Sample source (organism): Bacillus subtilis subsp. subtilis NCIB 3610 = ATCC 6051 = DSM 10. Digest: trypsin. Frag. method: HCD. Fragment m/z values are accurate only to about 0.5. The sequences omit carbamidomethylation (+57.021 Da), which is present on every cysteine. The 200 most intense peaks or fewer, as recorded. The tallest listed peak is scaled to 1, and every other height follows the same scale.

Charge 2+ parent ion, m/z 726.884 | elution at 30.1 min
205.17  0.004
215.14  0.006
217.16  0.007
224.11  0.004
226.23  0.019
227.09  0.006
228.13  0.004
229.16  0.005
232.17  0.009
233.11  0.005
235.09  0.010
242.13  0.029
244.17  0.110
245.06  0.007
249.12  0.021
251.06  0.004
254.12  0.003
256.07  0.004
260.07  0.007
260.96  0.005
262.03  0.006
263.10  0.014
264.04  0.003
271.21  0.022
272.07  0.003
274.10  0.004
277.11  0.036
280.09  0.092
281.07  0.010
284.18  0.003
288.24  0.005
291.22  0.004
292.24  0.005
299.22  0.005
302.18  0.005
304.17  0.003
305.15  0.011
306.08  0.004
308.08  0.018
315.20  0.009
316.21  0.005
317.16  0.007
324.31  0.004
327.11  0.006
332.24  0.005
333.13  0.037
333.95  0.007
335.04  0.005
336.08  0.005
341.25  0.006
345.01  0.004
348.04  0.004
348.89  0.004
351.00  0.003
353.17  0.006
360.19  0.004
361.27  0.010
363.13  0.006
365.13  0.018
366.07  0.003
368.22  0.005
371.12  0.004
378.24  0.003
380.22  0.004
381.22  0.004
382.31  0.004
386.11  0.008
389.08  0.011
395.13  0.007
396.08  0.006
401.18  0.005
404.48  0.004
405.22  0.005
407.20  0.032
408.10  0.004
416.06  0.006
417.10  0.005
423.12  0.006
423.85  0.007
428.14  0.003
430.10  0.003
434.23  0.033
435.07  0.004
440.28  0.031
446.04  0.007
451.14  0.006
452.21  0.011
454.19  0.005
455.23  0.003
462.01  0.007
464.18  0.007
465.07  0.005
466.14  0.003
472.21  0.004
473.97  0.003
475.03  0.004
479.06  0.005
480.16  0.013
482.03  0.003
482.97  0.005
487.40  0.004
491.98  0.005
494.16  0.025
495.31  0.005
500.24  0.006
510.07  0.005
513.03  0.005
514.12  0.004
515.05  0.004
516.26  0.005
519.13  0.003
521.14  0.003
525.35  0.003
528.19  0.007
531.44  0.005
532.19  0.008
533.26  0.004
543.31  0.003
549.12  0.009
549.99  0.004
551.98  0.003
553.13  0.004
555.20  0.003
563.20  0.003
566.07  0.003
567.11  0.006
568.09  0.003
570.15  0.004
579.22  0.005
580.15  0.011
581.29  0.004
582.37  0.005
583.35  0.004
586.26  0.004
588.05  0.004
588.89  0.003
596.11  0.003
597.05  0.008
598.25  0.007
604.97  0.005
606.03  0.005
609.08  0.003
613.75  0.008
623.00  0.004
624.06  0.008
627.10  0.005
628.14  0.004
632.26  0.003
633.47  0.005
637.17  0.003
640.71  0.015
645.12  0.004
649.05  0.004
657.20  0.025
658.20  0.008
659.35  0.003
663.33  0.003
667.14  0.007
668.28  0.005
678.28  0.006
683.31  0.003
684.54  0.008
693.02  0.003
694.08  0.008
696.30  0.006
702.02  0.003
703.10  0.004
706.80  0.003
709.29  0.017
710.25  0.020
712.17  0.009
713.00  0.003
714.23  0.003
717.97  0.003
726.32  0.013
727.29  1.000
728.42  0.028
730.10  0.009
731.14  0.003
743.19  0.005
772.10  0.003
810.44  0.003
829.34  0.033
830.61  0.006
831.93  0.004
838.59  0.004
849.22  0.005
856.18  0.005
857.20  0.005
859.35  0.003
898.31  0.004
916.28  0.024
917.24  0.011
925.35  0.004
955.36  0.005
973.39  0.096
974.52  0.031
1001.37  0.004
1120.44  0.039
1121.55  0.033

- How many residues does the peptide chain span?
  14 residues in total.

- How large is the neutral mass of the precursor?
  Applying (m/z − 1.00728) × 2 yields 1451.753 Da.

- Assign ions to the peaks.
  244.17 [b3], 829.34 [b8], 226.23 [b3-H2O], 528.19 [b5], 341.25 [y3], 381.22 [b4], 284.18 [y2]

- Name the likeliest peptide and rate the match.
  1. EGGHFITSGIIGHK [90%]